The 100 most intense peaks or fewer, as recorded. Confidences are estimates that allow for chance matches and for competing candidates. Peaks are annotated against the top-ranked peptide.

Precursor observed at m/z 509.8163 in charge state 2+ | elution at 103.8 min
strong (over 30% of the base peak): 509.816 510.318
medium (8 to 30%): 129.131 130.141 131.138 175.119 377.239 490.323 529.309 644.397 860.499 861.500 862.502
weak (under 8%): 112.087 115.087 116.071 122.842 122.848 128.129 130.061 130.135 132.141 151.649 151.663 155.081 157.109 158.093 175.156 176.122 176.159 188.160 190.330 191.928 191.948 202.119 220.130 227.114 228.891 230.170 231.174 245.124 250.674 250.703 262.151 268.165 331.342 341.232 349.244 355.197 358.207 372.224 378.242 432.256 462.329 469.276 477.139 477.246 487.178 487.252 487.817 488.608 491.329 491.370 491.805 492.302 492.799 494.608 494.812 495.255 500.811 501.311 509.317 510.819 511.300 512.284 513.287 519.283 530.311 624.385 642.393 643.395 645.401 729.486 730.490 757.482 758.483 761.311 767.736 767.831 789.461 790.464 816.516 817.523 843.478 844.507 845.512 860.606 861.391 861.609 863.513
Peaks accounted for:
* 112.09 = imm. R-NH3
* 128.13 = reporter ion
* 129.13 = reporter ion
* 130.14 = reporter ion
* 130.14 = reporter ion
* 131.14 = reporter ion
* 132.14 = reporter ion isotope
* 155.08 = PG internal
* 157.11 = y1-H2O
* 158.09 = y1-NH3
* 175.12 = y1
* 176.12 = y1 isotope
* 230.17 = intact tag
* 231.17 = intact tag isotope
* 245.12 = y2-NH3
* 262.15 = y2
* 268.17 = IPG internal
* 349.24 = a1
* 355.20 = PGLS internal
* 358.21 = y3-NH3
* 377.24 = b1
* 378.24 = b1 isotope
* 432.26 = y4
* 462.33 = a2
* 490.32 = b2
* 491.33 = b2 isotope
* 500.81 = parent-H2O^2
* 501.31 = parent-H2O^2 isotope
* 509.82 = parent^2
* 510.32 = parent^2 isotope
* 510.82 = parent^2 2nd isotope
* 512.28 = y5-NH3
* 513.29 = y5-NH3 isotope
* 529.31 = y5
* 530.31 = y5 isotope
* 624.39 = y6-H2O
* 642.39 = y6
* 643.40 = y6 isotope
* 644.40 = b4
* 645.40 = b4 isotope
* 729.49 = a5
* 730.49 = a5 isotope
* 757.48 = b5
* 758.48 = b5 isotope
* 816.52 = a6
* 817.52 = a6 isotope
* 844.51 = b6
* 845.51 = b6 isotope
Leading candidate: (+229.16)-FIPGLSR, 99%
Elemental formula: C45[13C]4H80N11[15N]O11
Monoisotopic mass: 1017.6174 Da
Precursor error: +0.6 ppm
Bonds covered: 6 of 6
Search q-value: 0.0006
Neutral mass: 1017.618 Da
Order taken from the database: none

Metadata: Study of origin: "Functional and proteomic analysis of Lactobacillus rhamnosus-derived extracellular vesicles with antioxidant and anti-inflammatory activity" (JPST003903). Organism(s): Lacticaseibacillus rhamnosus. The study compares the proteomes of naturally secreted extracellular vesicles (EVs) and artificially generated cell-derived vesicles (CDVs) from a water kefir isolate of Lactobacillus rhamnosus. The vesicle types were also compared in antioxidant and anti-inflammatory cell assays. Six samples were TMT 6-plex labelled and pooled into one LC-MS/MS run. Sample details: strain: BS-Pro-8 (KCTC 15876BP); material: bacterial vesicles (extracellular vesicles and cell-derived vesicles, pooled); method: TMT 6-plex, nano-LC C18, Orbitrap Exploris 480; tmt channels: extracellular vesicles and cell-derived vesicles. Digestion enzyme: trypsin. Tandem mass spectra were obtained by HCD.